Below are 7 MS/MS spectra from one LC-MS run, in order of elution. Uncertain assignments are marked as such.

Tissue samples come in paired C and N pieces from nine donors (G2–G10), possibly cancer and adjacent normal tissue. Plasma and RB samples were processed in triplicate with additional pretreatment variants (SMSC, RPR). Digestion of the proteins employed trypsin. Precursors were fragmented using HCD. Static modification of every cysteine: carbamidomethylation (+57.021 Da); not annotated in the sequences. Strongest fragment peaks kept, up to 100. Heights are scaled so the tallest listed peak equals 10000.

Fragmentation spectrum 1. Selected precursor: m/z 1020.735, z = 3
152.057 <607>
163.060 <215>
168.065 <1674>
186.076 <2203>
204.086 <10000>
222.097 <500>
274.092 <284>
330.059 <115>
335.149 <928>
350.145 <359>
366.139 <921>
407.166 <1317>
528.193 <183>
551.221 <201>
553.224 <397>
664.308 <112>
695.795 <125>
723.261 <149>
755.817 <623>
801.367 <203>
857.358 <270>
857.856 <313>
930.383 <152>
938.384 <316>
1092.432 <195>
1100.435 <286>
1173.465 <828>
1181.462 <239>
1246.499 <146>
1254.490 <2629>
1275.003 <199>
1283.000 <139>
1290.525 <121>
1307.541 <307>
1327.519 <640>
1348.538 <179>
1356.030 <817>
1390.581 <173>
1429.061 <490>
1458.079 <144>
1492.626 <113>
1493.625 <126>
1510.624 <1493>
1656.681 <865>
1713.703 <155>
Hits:
1. SNSSMHITDCR carrying about 1753 Da of N-glycan of unsettled composition | 90%
Matched peaks: 204.086 (ox HexNAc); 186.076 (ox HexNAc-H2O); 168.065 (ox HexNAc-2H2O); 1510.624 (Y1); 335.149 (y2); 366.139 (ox HexHexNAc); 1656.681 (Y1+Fuc); 755.817 (Y1^2); 938.384 (Y3^2); 857.856 (Y2^2 M+1); 1307.541 (Y0); 1100.435 (Y5^2); 857.358 (Y2^2); 801.367 (y6); 551.221 (y4); 528.193 (ox Hex2HexNAc); 1713.703 (Y2); 930.383 (Y2+Fuc^2); 664.308 (y5)

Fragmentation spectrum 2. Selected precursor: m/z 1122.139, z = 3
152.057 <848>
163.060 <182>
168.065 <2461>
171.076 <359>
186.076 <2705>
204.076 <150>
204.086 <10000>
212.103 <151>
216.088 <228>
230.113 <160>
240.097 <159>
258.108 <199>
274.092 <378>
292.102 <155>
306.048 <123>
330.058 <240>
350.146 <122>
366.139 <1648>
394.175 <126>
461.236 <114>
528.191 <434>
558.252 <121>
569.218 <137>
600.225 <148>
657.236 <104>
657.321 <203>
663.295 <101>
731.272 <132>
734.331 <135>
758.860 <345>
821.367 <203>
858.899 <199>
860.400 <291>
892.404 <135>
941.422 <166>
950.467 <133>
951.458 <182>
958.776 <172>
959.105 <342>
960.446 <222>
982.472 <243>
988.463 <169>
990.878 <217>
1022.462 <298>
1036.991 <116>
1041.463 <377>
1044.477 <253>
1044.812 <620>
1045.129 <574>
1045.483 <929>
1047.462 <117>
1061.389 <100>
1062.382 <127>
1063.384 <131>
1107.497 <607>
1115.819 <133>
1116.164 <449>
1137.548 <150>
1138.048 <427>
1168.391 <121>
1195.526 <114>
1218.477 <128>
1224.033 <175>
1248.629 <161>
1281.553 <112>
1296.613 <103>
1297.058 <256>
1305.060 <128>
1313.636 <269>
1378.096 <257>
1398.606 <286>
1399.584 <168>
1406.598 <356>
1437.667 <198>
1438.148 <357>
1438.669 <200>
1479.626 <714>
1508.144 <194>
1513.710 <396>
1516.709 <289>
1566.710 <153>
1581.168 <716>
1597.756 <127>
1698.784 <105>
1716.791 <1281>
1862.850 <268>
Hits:
1. AEPPLNASASDQGEK carrying about 1851 Da of N-glycan of unsettled composition | 90%
Matched peaks: 204.086 (ox HexNAc); 186.076 (ox HexNAc-H2O); 168.065 (ox HexNAc-2H2O); 366.139 (ox HexHexNAc); 1716.791 (Y1); 528.191 (ox Hex2HexNAc); 1513.710 (Y0); 1041.463 (Y3^2); 1313.636 (y13); 1862.850 (Y1+Fuc); 960.446 (Y2^2); 821.367 (y8); 657.321 (y13^2); 858.899 (Y1^2); 230.113 (ASA internal); 212.103 (ASA-H2O internal); 734.331 (y7); 892.404 (y9); 558.252 (y5-H2O); 461.236 (y4); 1296.613 (y13-NH3); 663.295 (y6)

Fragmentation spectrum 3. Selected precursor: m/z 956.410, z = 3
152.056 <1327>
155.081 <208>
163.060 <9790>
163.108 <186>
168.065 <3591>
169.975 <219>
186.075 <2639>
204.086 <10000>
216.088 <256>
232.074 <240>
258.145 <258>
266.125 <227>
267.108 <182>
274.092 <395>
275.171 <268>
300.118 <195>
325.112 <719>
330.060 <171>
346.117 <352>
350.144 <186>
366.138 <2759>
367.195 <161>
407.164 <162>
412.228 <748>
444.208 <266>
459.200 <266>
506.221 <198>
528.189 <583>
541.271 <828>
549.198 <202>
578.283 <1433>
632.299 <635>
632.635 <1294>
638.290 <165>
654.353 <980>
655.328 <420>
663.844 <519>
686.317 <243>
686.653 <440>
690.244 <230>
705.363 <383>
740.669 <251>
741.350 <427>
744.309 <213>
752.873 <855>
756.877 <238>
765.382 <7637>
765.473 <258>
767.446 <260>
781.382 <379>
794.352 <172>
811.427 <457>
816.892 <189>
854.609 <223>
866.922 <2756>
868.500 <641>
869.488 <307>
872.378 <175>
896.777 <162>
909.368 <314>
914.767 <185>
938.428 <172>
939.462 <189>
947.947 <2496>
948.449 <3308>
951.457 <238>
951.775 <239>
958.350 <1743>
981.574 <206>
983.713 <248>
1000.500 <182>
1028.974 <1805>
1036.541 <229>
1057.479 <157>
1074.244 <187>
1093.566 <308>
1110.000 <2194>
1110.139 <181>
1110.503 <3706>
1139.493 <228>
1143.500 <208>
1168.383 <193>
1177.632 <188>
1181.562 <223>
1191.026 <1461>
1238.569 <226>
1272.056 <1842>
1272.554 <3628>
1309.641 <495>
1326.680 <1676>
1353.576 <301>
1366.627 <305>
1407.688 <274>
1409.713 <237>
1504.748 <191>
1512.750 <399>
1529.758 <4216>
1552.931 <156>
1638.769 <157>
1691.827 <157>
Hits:
1. CANITIIEHQK plus an N-glycan near 1541 Da; its composition is open | 90%
Matched peaks: 204.086 (ox HexNAc); 765.382 (Y1^2); 1529.758 (Y1); 1110.503 (Y5^2 M+1); 168.065 (ox HexNAc-2H2O); 948.449 (Y3^2 M+1); 366.138 (ox HexHexNAc); 866.922 (Y2^2); 186.075 (ox HexNAc-H2O); 947.947 (Y3^2); 1110.000 (Y5^2); 1028.974 (Y4^2); 1326.680 (Y0); 578.283 (Y2^3); 632.635 (Y3^3 M+1); 654.353 (y5); 541.271 (y4); 412.228 (y3); 632.299 (Y3^3); 528.189 (ox Hex2HexNAc); 663.844 (Y0^2); 686.653 (Y4^3 M+1); 655.328 (b6-H2O); 346.117 (b3); 275.171 (y2); 459.200 (b4); 767.446 (y6); 258.145 (y2-NH3); 686.317 (Y4^3); 232.074 (b2); 266.125 (HQ internal); 981.574 (y8); 267.108 (EH internal)

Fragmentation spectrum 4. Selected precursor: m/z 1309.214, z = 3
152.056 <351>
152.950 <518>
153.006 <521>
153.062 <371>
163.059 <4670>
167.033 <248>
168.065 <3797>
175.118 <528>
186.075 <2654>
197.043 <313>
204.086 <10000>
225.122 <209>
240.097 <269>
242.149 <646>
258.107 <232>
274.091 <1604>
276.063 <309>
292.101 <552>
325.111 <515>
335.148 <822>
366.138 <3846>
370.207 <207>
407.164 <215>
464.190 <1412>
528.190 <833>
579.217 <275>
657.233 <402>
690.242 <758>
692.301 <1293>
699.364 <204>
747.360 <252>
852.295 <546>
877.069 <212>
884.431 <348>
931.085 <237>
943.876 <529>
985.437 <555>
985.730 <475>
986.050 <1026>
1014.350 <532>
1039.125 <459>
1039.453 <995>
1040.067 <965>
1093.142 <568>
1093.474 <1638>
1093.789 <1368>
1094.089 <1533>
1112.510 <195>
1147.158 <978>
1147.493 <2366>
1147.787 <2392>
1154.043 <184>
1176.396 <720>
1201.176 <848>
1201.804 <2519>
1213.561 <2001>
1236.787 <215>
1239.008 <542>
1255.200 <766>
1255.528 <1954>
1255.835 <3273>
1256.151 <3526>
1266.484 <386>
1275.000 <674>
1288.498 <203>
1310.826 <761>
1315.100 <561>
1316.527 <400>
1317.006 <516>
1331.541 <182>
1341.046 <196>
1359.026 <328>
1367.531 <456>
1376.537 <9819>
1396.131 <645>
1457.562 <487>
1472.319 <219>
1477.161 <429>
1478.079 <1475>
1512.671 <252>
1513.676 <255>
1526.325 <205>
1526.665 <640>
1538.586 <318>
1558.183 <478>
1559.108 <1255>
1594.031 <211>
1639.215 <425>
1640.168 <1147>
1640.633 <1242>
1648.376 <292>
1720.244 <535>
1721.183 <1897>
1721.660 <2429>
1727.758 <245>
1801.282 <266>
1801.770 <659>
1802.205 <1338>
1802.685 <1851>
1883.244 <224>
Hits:
1. IQQESLGSAPLMGDDHPNASR carrying about 1703 Da of N-glycan of unsettled composition | 90%
Matched peaks: 204.086 (ox HexNAc); 366.138 (ox HexHexNAc); 168.065 (ox HexNAc-2H2O); 186.075 (ox HexNAc-H2O); 1213.561 (Y1^2); 464.190 (DHPN internal); 1039.453 (Y5^3 M+1); 528.190 (ox Hex2HexNAc); 242.149 (b2); 1396.131 (Y3^2); 1315.100 (Y2^2); 175.118 (y1); 1558.183 (Y5^2); 1039.125 (Y5^3); 1477.161 (Y4^2); 931.085 (Y3^3); 877.069 (Y2^3); 225.122 (b2-NH3); 370.207 (b3); 699.364 (b6)

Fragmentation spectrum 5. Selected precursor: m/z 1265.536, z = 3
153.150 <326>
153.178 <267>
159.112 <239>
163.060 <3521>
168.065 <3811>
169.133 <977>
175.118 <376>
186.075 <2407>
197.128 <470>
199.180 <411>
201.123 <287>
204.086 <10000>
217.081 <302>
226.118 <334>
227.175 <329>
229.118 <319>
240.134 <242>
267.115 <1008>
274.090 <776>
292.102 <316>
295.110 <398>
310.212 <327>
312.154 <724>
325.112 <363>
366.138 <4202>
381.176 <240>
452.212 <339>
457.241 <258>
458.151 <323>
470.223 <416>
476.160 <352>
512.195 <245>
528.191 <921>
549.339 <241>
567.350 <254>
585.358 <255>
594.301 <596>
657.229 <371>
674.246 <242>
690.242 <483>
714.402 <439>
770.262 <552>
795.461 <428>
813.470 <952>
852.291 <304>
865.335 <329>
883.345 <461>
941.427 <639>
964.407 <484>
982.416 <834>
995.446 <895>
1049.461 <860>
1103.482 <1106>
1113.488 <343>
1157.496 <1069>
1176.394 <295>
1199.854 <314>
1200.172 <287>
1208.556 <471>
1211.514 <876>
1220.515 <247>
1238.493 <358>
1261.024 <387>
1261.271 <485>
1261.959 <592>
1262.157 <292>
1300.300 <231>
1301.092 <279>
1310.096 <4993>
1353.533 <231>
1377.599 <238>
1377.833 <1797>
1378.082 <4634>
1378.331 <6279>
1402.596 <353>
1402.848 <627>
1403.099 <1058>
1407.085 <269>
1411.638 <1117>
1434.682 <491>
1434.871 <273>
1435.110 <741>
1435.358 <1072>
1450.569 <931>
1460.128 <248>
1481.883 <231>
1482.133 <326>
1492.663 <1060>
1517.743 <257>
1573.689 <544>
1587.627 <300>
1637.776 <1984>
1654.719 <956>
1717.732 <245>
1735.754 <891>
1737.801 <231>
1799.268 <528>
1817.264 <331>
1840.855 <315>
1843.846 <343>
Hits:
1. MYSEGSDIVPQSNETALHYFK carrying about 1378 Da of N-glycan of unsettled composition | 90%
Matched peaks: 204.086 (ox HexNAc); 1310.096 (Y1^2); 366.138 (ox HexHexNAc); 168.065 (ox HexNAc-2H2O); 186.075 (ox HexNAc-H2O); 1411.638 (Y2^2); 1103.482 (Y5^3); 1492.663 (Y3^2); 267.115 (a2); 169.133 (VP-CO internal); 1654.719 (Y5^2); 528.191 (ox Hex2HexNAc); 995.446 (Y3^3); 1049.461 (Y4^3); 982.416 (b9); 941.427 (Y2^3); 594.301 (y4); 770.262 (b7); 1573.689 (Y4^2); 1434.682 (y12); 964.407 (b9-H2O); 1208.556 (Y0^2); 197.128 (VP internal); 883.345 (b8); 295.110 (b2); 226.118 (PQ internal); 865.335 (b8-H2O); 310.212 (IVP internal); 229.118 (DI internal); 217.081 (SE internal); 201.123 (DI-CO internal); 457.241 (y3)

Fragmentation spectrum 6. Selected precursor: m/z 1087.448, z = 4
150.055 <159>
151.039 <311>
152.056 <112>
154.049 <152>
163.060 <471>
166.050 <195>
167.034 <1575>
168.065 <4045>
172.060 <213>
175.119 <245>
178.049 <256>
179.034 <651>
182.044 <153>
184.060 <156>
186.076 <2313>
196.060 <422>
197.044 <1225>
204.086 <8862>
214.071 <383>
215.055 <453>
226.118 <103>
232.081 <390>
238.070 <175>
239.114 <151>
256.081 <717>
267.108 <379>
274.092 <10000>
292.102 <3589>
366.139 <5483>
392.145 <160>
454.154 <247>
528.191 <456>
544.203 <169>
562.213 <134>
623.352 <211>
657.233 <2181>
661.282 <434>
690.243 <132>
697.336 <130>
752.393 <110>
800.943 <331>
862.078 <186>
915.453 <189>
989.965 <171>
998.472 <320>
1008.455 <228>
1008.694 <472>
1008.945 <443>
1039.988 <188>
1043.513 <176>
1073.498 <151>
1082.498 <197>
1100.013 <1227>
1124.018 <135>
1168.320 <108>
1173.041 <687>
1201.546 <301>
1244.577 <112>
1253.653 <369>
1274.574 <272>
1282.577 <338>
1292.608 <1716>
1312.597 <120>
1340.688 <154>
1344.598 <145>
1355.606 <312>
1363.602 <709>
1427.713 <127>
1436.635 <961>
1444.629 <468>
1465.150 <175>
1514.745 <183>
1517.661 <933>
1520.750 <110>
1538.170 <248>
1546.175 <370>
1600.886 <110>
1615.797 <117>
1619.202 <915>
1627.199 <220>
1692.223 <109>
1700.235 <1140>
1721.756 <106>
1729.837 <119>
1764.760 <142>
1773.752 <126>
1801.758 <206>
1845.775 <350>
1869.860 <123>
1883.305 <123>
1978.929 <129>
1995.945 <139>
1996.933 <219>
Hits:
1. HEN[+2350.8304]TSSSPIQYEFSLTR | 90%
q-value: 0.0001
Matched peaks: 274.092 (ox NeuAc-H2O); 204.086 (ox HexNAc); 366.139 (ox HexHexNAc); 168.065 (ox HexNAc-2H2O); 292.102 (ox NeuAc); 186.076 (ox HexNAc-H2O); 657.233 (ox HexHexNAcNeuAc); 1100.013 (Y1^2); 1363.602 (Y4^2); 1173.041 (Y1+Fuc^2); 1444.629 (Y5^2); 528.191 (ox Hex2HexNAc); 267.108 (b2); 1253.653 (y10); 1282.577 (Y3^2); 998.472 (Y0^2); 1201.546 (Y2^2); 1274.574 (Y2+Fuc^2); 175.119 (y1); 1996.933 (Y0 M+1); 623.352 (y5); 915.453 (y7); 1514.745 (y13); 1043.513 (y8); 1340.688 (y11); 239.114 (a2); 1995.945 (Y0); 1427.713 (y12); 1729.837 (y15); 1615.797 (y14); 752.393 (y6)

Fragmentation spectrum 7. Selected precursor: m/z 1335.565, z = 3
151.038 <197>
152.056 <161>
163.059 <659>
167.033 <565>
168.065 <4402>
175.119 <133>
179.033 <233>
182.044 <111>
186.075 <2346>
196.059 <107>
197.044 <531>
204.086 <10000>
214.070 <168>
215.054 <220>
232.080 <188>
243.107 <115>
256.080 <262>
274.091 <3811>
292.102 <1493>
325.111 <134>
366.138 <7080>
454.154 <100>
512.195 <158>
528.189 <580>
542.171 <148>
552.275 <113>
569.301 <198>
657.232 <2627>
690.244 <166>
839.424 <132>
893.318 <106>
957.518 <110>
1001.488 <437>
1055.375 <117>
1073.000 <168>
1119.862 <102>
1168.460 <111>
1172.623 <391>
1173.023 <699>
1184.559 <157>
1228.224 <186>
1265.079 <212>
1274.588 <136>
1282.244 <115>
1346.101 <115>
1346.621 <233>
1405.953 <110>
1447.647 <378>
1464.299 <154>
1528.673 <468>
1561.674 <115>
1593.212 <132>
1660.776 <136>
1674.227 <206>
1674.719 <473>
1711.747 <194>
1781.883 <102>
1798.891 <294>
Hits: none found